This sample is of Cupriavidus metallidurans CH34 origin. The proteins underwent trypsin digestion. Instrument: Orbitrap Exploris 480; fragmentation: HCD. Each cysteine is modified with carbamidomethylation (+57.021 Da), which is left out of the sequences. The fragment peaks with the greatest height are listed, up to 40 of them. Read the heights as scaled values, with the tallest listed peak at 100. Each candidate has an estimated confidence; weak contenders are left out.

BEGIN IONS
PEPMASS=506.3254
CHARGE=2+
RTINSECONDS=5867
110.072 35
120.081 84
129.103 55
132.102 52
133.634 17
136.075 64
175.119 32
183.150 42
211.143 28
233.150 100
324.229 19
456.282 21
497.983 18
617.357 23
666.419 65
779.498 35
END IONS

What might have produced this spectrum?
KVVEPLITL (confident)

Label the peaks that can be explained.
233.150 is y2, 666.419 is b6, 132.102 is y1, 779.498 is b7, 211.143 is b2-NH3, 456.282 is b4, 324.229 is internal PLI

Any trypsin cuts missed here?
Uncut after K1; total 1.

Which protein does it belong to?
Large ribosomal subunit protein bL17 (rplQ, Q1LI64), residues 46 to 54.